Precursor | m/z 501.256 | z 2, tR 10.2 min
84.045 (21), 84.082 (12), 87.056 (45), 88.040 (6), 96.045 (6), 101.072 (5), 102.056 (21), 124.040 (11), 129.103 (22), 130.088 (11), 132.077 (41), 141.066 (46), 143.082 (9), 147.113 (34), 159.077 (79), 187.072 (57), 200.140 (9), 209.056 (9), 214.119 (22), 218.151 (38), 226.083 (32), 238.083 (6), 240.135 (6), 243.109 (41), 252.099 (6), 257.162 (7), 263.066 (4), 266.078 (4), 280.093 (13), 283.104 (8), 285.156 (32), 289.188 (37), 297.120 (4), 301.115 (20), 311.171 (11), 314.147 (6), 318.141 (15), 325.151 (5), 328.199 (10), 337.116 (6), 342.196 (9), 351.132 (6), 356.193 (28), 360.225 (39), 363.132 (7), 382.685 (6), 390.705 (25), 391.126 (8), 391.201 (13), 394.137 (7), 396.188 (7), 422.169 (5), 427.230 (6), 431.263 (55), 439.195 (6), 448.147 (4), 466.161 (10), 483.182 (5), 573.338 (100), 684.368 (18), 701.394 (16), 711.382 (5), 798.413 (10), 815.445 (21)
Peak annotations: y7 573.338, a2 159.077, b2 187.072, y5 431.263, imm N 87.056, NQ internal 243.109, y4 360.225, y2 218.151, y3 289.188, y1 147.113, AAAA internal 285.156, AAA internal 214.119, y1-H2O 129.103, imm E-H2O 84.045, imm E 102.056, y9 815.445, b3 301.115, y8-NH3 684.368, y8 701.394, imm K-NH3 84.082, y1-NH3 130.088, y9-NH3 798.413, AA internal 143.082, y2-H2O 200.140, b3-H2O 283.104, NQA internal 314.147, b5-NH3 483.182, imm Q 101.072
Possible identities:
1. GENQAAAAAAK (very high)
Calculated mass: 1000.4938 Da
Explained intensity: 66%
Bond coverage: 8 of 10
Source protein: Protein AF-9 homolog (YAF9, Q4I7S1)
Measured neutral mass: 1000.497 Da
Order not shown by the fragments: G1-E2

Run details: The sample was sourced from Fusarium graminearum. Sample conditions: extract: stress granule-enriched fraction. Enzyme: trypsin. MS instrument: Q Exactive.